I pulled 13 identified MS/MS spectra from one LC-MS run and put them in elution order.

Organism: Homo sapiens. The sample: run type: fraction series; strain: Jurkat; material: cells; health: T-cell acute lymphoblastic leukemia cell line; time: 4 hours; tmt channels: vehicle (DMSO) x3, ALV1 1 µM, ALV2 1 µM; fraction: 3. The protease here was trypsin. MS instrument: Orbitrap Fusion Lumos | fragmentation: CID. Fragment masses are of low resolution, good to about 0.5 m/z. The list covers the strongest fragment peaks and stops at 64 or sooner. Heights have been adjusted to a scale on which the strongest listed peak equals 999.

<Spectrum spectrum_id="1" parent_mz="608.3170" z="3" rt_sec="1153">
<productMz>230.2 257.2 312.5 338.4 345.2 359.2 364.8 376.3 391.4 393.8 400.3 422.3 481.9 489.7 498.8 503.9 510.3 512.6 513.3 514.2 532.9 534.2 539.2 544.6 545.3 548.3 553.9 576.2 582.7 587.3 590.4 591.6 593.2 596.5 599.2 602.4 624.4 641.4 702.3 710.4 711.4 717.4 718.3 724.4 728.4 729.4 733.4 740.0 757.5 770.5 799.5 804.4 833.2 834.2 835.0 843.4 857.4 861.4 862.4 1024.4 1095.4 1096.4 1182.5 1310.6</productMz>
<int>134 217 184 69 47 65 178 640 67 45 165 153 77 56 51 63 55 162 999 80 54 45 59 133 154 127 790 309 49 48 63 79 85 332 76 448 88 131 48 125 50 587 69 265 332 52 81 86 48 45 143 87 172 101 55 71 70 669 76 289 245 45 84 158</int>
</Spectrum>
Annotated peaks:
y1 +K[TMT6plex]	376.3
y2 +H	513.3
y2++	257.2
y3 +Q	641.4
y4 +S	728.4
y4++	364.8
y5 +A	799.5
y5++	400.3
y6++ +Y	481.9
y7++ +G	510.3
y8++ +S	553.9
y12++	740.0
b1 +[TMT6plex]-D	345.2
b3 +SL	545.3
b5 +GD	717.4
b6 +S	804.4
b7 +G	861.4
b8 +Y	1024.4
b8++	512.6
b9 +A	1095.4
b9++	548.3
b10 +S	1182.5
b11 +Q	1310.6
b12++ +H	724.4
y3-NH3	624.4
y4-H2O	710.4
b6-H2O++	393.8
b7-H2O	843.4
b7-H2O++	422.3
b8-H2O++	503.9
b9-H2O++	539.2
y2 M+1	514.2
b5 M+1	718.3
y4 M+1	729.4
b7 M+1	862.4
b9 M+1	1096.4
Peptide candidates:
1) [TMT6plex]-DSLGDSGYASQHK[TMT6plex] 0.99
Calculated monoisotopic mass: 1821.9263 Da; Protein: Forkhead box protein N3 (FOXN3, O00409); Position in protein: 407-419; Observed mass: 1821.929 Da

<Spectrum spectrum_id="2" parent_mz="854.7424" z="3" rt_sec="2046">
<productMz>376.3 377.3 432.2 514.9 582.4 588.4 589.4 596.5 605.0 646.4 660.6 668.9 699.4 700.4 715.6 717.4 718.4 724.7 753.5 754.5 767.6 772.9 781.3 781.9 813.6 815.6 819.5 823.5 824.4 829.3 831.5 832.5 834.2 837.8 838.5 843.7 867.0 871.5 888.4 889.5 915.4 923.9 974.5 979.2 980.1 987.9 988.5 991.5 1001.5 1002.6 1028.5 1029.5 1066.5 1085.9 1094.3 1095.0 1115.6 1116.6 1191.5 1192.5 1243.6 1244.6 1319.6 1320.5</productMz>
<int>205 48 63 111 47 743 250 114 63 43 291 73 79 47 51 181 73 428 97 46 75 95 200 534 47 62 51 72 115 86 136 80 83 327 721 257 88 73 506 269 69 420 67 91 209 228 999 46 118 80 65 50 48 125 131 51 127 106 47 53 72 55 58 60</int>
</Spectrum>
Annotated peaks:
y1 +K[TMT6plex]	376.3
y3 +PD	588.4
y4 +E	717.4
y5 +N	831.5
y6 +G	888.4
y7 +L	1001.5
y8 +N	1115.6
y9 +Q	1243.6
b2 +[TMT6plex]-AM	432.2
b5 +PSH	753.5
b7 +C[Carbamidomethyl]D	1028.5
b7++	514.9
b8 +Y	1191.5
b8++	596.5
b9 +Q	1319.6
b9++	660.6
b10++ +Q	724.7
b11++ +N	781.3
b12++ +L	837.8
b14++ +GN	923.9
b15++ +E	987.9
b17++ +PD	1094.3
y4-H2O	699.4
y6-NH3	871.5
b12-NH3++ or b12-H2O++	829.3
y3 M+1	589.4
y4 M+1	718.4
b5 M+1	754.5
y5 M+1	832.5
y6 M+1	889.5
y7 M+1	1002.6
b7 M+1	1029.5
y8 M+1	1116.6
y9 M+1	1244.6
b9 M+1	1320.5
Peptide candidates:
1) [TMT6plex]-AMPSHC[Carbamidomethyl]DYQQNLGNEPDK[TMT6plex] 0.99
Calculated monoisotopic mass: 2561.2045 Da; Protein: NEDD4-binding protein 2-like 2 (N4BP2L2, Q92802); Position in protein: 228-245; Observed mass: 2561.205 Da

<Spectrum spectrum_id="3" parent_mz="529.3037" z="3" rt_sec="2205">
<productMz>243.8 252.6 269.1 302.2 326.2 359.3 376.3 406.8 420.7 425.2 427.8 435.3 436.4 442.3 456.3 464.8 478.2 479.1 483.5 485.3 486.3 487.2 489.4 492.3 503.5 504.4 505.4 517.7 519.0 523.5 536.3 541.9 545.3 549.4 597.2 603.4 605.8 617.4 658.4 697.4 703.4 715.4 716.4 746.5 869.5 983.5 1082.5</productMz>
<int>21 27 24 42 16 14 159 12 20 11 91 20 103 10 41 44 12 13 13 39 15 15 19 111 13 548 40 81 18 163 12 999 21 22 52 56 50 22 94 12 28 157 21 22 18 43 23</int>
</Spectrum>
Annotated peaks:
y1 +K[TMT6plex]	376.3
y2 +Q	504.4
y2++	252.6
y3 +V	603.4
y3++	302.2
y6++ +PGN	436.4
y7++ +G	464.8
b3 +[TMT6plex]-GEE	545.3
b4 +L	658.4
b5 +G	715.4
b7 +PG	869.5
b7++	435.3
b8 +N	983.5
b8++	492.3
b9 +V	1082.5
b9++	541.9
b10++ +Q	605.8
precursor-H2O+++	523.5
y2 M+1	505.4
b5 M+1	716.4
Peptide candidates:
1) [TMT6plex]-GEELGPGNVQK[TMT6plex] 0.99
Calculated monoisotopic mass: 1584.8877 Da; Protein: Mitochondrial carrier homolog 2 (MTCH2, Q9Y6C9); Position in protein: 101-111; Observed mass: 1584.889 Da

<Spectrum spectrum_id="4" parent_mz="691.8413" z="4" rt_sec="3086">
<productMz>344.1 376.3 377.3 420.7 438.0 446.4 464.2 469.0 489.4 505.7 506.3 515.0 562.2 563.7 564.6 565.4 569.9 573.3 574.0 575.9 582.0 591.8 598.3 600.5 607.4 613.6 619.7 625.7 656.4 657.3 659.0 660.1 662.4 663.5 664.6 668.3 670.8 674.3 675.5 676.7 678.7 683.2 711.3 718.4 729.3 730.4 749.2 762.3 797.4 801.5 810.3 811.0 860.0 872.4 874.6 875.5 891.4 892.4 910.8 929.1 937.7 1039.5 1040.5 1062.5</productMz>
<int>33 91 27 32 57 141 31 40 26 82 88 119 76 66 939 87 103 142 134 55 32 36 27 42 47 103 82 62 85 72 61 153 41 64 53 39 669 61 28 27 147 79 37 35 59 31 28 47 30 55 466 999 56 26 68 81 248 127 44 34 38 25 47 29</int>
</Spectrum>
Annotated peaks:
y4	446.4
y8	891.4
y13++	718.4
y15++ +PS	810.3
y16++ +V	860.0
b5	670.8
b12-H2O++	656.4
y8 M+1	892.4
Peptide candidates:
1) [TMT6plex]-AQAVASTSTVPSPSQTMPSC[Carbamidomethyl]TSPSR 0.90
Calculated monoisotopic mass: 2763.3370 Da; Protein: AN1-type zinc finger protein 2B (ZFAND2B, Q8WV99); Position in protein: 152-176; Observed mass: 2763.336 Da

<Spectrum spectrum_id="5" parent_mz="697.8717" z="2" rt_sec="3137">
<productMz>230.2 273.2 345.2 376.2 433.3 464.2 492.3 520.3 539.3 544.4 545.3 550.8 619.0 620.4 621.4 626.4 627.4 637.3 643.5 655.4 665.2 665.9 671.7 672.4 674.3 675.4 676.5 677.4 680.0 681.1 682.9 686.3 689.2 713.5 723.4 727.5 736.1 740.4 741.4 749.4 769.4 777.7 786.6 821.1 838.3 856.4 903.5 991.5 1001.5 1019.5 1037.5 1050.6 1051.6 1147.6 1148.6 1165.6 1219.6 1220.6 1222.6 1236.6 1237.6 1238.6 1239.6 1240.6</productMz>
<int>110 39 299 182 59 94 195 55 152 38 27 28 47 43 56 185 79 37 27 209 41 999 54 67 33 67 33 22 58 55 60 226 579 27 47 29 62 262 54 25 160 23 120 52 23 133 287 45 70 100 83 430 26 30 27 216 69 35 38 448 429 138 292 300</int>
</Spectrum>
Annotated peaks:
y1 +K[TMT6plex]	376.2
y2 +Y	539.3
y3 +S	626.4
y4 +N	740.4
y5 +Y	903.5
y6 +F	1050.6
b1 +[TMT6plex]-D	345.2
b2 +F	492.3
b3 +Y	655.4
b4 +N	769.4
b5 +S	856.4
b6 +Y	1019.5
y4-NH3	723.4
b3-H2O	637.3
b5-H2O	838.3
b6-H2O	1001.5
a2	464.2
a6	991.5
precursor-H2O++	689.2
y6 M+1	1051.6
Peptide candidates:
1) [TMT6plex]-DFYNSYK[TMT6plex] 0.99
Calculated monoisotopic mass: 1393.7284 Da; Protein: Tetratricopeptide repeat protein 14 (TTC14, Q96N46); Position in protein: 599-605; Observed mass: 1393.729 Da

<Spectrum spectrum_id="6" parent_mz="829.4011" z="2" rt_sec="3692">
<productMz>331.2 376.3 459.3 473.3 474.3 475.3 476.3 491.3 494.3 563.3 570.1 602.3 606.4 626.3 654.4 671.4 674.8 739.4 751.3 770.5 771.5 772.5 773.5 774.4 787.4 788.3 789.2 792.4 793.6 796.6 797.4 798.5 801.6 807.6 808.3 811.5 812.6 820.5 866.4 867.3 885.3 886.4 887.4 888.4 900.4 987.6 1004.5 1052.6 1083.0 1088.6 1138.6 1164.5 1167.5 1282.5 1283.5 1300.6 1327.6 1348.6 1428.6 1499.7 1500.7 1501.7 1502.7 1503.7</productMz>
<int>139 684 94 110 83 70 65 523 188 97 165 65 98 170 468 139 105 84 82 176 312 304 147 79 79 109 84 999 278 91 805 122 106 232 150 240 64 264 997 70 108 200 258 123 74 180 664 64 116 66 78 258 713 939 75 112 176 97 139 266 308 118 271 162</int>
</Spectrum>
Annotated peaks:
y1 +K[TMT6plex]	376.3
y2 +D	491.3
y3 +D	606.4
y4 +W	792.4
y6 +PD	1004.5
y7 +C[Carbamidomethyl]	1164.5
y8 +Y	1327.6
b1 +[TMT6plex]-T	331.2
b2 +Y	494.3
b3 +C[Carbamidomethyl]	654.4
b4 +P	751.3
b5 +D	866.4
b6 +W	1052.6
b7 +D	1167.5
b8 +D	1282.5
y2-H2O	473.3
a3	626.3
precursor-H2O++	820.5
b5 M+1	867.3
b8 M+1	1283.5
Peptide candidates:
1) [TMT6plex]-TYC[Carbamidomethyl]PDWDDK[TMT6plex] 0.99
Calculated monoisotopic mass: 1656.7860 Da; Protein: Dual specificity protein kinase CLK1 (CLK1, P49759); Position in protein: 7-15; Observed mass: 1656.788 Da

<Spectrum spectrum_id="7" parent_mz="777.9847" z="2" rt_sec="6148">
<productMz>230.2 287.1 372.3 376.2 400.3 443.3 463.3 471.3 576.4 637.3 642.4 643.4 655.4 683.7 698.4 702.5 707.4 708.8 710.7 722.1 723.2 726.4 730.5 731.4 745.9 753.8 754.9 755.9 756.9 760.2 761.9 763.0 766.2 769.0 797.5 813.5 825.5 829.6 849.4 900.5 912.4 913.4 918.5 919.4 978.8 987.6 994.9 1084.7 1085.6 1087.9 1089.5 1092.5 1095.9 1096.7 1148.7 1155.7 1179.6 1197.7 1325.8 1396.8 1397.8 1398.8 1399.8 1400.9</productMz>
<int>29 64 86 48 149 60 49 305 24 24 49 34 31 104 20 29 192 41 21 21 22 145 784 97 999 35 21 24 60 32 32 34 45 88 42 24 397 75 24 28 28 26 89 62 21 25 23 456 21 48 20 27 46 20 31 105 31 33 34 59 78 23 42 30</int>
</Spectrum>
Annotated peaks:
y1 +K[TMT6plex]	376.2
y2 +S	463.3
y3 +L	576.4
y5 +PG	730.5
y6 +V	829.6
y8 +SA	987.6
y9 +P	1084.7
y10 +A	1155.7
b1 +[TMT6plex]-G	287.1
b2 +L	400.3
b3 +A	471.3
b5 +PS	655.4
b6 +A	726.4
b7 +V	825.5
b11	1179.6
b5-H2O	637.3
a2	372.3
a3	443.3
a6	698.4
a7	797.5
precursor-H2O++	769.0
y5 M+1	731.4
y9 M+1	1085.6
Peptide candidates:
1) [TMT6plex]-GLAPSAVPGLSK[TMT6plex] 0.99
Calculated monoisotopic mass: 1553.9547 Da; Protein: RNA exonuclease 1 homolog (REXO1, Q8N1G1); Position in protein: 873-884; Observed mass: 1553.955 Da

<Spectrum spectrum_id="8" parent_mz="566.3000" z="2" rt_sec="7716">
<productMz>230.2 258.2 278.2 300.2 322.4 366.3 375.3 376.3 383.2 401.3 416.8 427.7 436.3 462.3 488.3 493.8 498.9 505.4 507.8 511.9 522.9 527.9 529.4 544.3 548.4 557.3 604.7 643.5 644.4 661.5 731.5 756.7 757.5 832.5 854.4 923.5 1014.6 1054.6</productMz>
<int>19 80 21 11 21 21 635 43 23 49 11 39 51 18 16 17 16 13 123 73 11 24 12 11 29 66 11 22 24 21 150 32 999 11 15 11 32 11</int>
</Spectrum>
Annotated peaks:
y2 +C[Carbamidomethyl]V	278.2
y3 +P	375.3
b3 +[TMT6plex]-GLE	529.4
b4 +D	644.4
b5 +L	757.5
b7 +PC[Carbamidomethyl]	1014.6
precursor-H2O++	557.3
y3 M+1	376.3
Peptide candidates:
1) [TMT6plex]-GLEDLPC[Carbamidomethyl]V 0.99
Calculated monoisotopic mass: 1130.5845 Da; Protein: Puratrophin-1 (PLEKHG4, Q58EX7); Position in protein: 1184-1191; Observed mass: 1130.585 Da

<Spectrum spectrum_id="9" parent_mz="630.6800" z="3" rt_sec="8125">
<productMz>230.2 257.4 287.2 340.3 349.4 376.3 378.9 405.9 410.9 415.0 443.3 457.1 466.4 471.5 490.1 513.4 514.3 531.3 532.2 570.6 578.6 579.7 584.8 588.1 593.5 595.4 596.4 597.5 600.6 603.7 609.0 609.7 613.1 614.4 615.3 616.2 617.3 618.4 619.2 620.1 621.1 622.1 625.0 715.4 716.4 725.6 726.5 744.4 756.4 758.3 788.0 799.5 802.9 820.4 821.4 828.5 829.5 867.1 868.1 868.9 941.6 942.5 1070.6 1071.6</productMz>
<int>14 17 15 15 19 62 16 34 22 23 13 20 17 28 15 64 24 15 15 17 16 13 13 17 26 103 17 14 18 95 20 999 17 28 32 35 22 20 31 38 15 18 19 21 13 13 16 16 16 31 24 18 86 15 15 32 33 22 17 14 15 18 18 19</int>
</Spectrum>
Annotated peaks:
y1 +K[TMT6plex]	376.3
y4++ +C[Carbamidomethyl]M[Oxidation]H	410.9
b4	614.4
b5 +T	715.4
b6 +L	828.5
b6++	415.0
b7++ +L	471.5
b11++	758.3
b6-H2O++	405.9
Peptide candidates:
1) [TMT6plex]-SPVTTLLEC[Carbamidomethyl]M[Oxidation]HK[TMT6plex] 0.90
Calculated monoisotopic mass: 1889.0156 Da; Protein: Double-stranded RNA-specific adenosine deaminase (ADAR, P55265); Position in protein: 614-625; Observed mass: 1889.018 Da

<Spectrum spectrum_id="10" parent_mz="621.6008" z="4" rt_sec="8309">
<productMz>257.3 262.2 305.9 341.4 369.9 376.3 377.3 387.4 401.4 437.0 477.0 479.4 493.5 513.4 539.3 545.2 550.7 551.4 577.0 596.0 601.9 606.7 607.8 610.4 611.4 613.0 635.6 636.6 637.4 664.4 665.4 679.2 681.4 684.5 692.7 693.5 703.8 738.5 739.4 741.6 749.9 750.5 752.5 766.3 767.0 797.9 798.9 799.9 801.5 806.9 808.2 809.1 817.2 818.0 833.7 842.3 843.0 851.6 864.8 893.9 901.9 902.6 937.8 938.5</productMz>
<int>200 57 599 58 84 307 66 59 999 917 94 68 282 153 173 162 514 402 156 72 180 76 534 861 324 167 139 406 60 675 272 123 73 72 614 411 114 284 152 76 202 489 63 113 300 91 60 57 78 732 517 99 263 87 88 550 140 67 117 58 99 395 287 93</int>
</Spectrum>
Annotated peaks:
y1 +K[TMT6plex]	376.3
y2 +H	513.4
y2++	257.3
y3 +P	610.4
y3++	305.9
y4 +A	681.4
y4++	341.4
y5 +G	738.5
y5++	369.9
y6 +L	851.6
y7++ +T	477.0
y10++ +GLF	635.6
y12++ +DN	749.9
y13++ +L	806.9
y14++ +A	842.3
b3 +[TMT6plex]-GTY	551.4
b4 +I	664.4
b5 +H	801.5
b5++	401.4
b6++ +A	437.0
b7++ +L	493.5
b9++ +DN	607.8
b10++ +G	636.6
b12++ +LF	766.3
b13++ +T	817.2
b16++ +LGA	937.8
y11++ or b11++	692.7
y1 M+1	377.3
y3 M+1	611.4
b4 M+1	665.4
y5 M+1	739.4
Peptide candidates:
1) [TMT6plex]-GTYIHALDNGLFTLGAPHK[TMT6plex] 0.99
Calculated monoisotopic mass: 2482.3738 Da; Protein: Protein FRG1 (FRG1, Q14331); Position in protein: 67-85; Observed mass: 2482.374 Da

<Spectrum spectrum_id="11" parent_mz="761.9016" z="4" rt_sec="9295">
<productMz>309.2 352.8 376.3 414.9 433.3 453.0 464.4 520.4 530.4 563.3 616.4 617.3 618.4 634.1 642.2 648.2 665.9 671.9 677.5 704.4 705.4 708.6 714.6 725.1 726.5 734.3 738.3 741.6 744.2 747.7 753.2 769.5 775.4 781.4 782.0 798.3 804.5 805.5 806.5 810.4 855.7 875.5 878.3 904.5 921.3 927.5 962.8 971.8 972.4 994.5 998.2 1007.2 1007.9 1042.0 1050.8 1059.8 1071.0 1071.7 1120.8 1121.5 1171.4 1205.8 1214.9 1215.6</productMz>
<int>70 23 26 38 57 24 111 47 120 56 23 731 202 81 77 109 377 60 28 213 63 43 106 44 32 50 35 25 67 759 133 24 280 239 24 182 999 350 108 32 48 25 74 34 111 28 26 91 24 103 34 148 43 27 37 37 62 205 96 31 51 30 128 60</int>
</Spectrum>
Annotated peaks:
y1 +K[TMT6plex]	376.3
y2 +G	433.3
y3 +S	520.4
y4 +P	617.3
y4++	309.2
y5 +S	704.4
y7 +VT	904.5
y18++	1059.8
b3 +[TMT6plex]-FAD	563.3
b6 +QHV	927.5
b6++	464.4
b9++ +PEI	634.1
b12++ +SIQ	798.3
b13++ +D	855.7
b14++ +M	921.3
b15++ +T	971.8
b16++ +A	1007.2
b17++ +Q	1071.0
b18++ +V	1120.8
b20++ +TS	1214.9
b5-H2O	810.4
y4 M+1	618.4
y5 M+1	705.4
Peptide candidates:
1) [TMT6plex]-FADQHVPEISIQDMTAQVTSPSGK[TMT6plex] 0.99
Calculated monoisotopic mass: 3043.5690 Da; Protein: Isoform 3 of Filamin-A (FLNA, P21333-3); Position in protein: 2120-2143; Observed mass: 3043.577 Da

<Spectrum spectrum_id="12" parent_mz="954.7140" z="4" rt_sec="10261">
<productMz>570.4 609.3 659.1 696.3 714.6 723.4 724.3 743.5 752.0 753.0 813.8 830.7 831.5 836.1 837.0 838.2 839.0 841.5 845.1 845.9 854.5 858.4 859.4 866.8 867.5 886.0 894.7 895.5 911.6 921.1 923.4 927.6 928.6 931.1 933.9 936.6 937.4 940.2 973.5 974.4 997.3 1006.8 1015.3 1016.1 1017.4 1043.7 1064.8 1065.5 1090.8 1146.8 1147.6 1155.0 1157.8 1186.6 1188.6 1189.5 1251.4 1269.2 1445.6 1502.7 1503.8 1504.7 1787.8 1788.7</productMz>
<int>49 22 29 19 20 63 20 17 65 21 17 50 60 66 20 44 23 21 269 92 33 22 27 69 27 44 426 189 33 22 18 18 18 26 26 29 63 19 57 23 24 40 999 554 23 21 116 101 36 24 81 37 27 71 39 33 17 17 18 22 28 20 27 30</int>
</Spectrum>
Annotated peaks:
y5	609.3
y6 +S	696.3
y17++	866.8
y20++ +PEA	1015.3
y21++ +V	1064.8
y22++ +W	1157.8
b6	858.4
b7 +D	973.5
b9 +SQ	1188.6
b11 +QE	1445.6
b13++ +GW	845.1
b14 +V	1787.8
b14++	894.7
y14-NH3	1503.8
b6-NH3	841.5
b7 M+1	974.4
b9 M+1	1189.5
y14-NH3 M+1	1504.7
b14 M+1	1788.7
Peptide candidates:
1) [TMT6plex]-SGQDQLDSQQEGWVPEAGPGPLELGSEVSTSVM[Oxidation]R 0.90
Calculated monoisotopic mass: 3814.8159 Da; Protein: Centrosomal protein of 131 kDa (CEP131, Q9UPN4); Position in protein: 542-575; Observed mass: 3814.827 Da

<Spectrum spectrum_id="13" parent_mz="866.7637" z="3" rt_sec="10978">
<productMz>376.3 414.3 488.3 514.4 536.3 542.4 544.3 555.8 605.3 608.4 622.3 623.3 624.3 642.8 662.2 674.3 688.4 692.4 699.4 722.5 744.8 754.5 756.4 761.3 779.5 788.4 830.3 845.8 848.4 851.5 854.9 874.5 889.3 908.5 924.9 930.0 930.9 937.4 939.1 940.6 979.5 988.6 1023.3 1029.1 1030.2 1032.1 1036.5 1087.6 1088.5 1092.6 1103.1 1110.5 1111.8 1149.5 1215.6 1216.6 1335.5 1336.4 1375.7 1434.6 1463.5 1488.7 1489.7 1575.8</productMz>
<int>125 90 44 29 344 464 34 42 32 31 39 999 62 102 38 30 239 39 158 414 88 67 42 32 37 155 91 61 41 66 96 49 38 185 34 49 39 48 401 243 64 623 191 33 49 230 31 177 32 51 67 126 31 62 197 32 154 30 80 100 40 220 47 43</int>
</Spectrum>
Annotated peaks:
y1 +K[TMT6plex]	376.3
y2 +C[Carbamidomethyl]	536.3
y3 +S	623.3
y4 +V	722.5
y5 +E	851.5
y6 +G	908.5
y8 +SD	1110.5
y8++	555.8
y10++ +C[Carbamidomethyl]L	692.4
y11++ +Q	756.4
y12++ +F	830.3
y15++ +PDW	1029.1
y17++ +LQ	1149.5
b2 +[TMT6plex]-AL	414.3
b3 +Q	542.4
b5 +PD	754.5
b6 +W	940.6
b7 +F	1087.6
b8 +Q	1215.6
b9 +C[Carbamidomethyl]	1375.7
b9++	688.4
b10 +L	1488.7
b10++	744.8
b11 +S	1575.8
b11++	788.4
b13++ +DG	874.5
b14++ +E	939.1
b15++ +V	988.6
b16++ +S	1032.1
y3-H2O	605.3
y8-H2O	1092.6
b4-NH3	622.3
b11-H2O++	779.5
b14-H2O++	930.0
b15-H2O++	979.5
b17-H2O++	1103.1
a3	514.4
b16-H2O++ or y7	1023.3
y3 M+1	624.3
b7 M+1	1088.5
b8 M+1	1216.6
b10 M+1	1489.7
Peptide candidates:
1) [TMT6plex]-ALQPDWFQC[Carbamidomethyl]LSDGEVSC[Carbamidomethyl]K[TMT6plex] 0.99
Calculated monoisotopic mass: 2597.2660 Da; Protein: Queuine tRNA-ribosyltransferase accessory subunit 2 (QTRT2, Q9H974); Position in protein: 135-152; Observed mass: 2597.269 Da